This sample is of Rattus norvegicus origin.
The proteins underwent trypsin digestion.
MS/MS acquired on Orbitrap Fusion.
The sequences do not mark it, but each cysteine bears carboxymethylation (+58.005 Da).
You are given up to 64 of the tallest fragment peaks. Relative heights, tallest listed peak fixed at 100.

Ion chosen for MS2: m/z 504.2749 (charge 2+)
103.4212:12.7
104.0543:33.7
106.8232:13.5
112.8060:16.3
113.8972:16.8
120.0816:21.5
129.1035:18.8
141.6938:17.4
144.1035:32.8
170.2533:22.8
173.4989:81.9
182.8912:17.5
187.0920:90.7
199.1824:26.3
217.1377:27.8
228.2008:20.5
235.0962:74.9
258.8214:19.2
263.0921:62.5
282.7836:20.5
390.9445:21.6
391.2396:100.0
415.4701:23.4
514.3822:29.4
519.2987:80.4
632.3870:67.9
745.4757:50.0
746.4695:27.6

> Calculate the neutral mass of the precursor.
The calculation (m/z − 1.00728) × 2 returns 1006.535 Da.

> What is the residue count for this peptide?
Residue count: 9.

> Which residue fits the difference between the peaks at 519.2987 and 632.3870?
A residue mass of 113.0841, that of leucine or isoleucine (L/I), matches the observed gap of 113.0883.

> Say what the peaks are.
104.05 → M immonium
120.08 → F immonium
129.10 → y1-H2O
235.10 → a2
263.09 → b2
391.24 → y3
519.30 → y5
632.39 → y6

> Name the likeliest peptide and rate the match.
MMIIGAPFK (almost certain, 98%)

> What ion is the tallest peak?
m/z: 391.2396 | Ion: y3 | Description: the last 3 residues (PFK), charge 1+

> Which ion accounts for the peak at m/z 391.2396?
m/z 391.2396 is due to y3, that is, the last 3 residues (PFK), charge 1+.